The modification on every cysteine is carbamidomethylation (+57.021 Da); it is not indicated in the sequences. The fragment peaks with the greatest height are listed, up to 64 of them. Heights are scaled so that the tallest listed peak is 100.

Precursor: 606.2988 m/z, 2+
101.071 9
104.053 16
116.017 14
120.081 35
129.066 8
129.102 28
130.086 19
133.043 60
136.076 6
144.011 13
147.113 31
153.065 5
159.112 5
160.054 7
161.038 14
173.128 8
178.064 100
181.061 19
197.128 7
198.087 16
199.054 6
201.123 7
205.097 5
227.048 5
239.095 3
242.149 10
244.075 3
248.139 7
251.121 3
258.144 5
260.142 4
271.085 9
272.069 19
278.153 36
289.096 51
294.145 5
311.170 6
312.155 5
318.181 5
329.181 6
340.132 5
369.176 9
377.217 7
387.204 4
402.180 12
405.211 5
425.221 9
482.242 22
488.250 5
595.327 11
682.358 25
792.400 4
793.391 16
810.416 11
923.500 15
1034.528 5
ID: CQLQSLGFMK (confidence 99%)
Mods: only the fixed ones | Molecular formula: C52H86N14O15S2 | Matched intensity: 64% | Bond coverage: 8 of 9 | Order not fixed by the main ion series: C1-Q2
Identified fragments:
| m/z | ion |
|---|---|
| 147.113 | y1 +K |
| 278.153 | y2 +M |
| 425.221 | y3 +F |
| 482.242 | y4 +G |
| 595.327 | y5 +L |
| 682.358 | y6 +S |
| 810.416 | y7 +Q |
| 923.500 | y8 +L |
| 289.096 | b2 +CQ |
| 402.180 | b3 +L |
| 129.102 | y1-H2O |
| 130.086 | y1-NH3 |
| 260.142 | y2-H2O |
| 792.400 | y7-H2O |
| 793.391 | y7-NH3 |
| 1034.528 | y9-NH3 |
| 271.085 | b2-H2O |
| 272.069 | b2-NH3 |
| 133.043 | a1 |
| 173.128 | internal SL-CO |
| 201.123 | internal SL |
| 205.097 | internal GF |
| 242.149 | internal QL |
| 258.144 | internal SLG |
| 311.170 | internal LQS-H2O |
| 318.181 | internal LGF |
| 329.181 | internal LQS |
| 405.211 | internal SLGF |
| 101.071 | immonium Q |
| 104.053 | immonium M |
| 120.081 | immonium F |

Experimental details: The sample analysed here came from Rattus norvegicus. Recorded for this sample: method: nanoLC-MS/MS, data-dependent acquisition, label-free. The digestion used trypsin.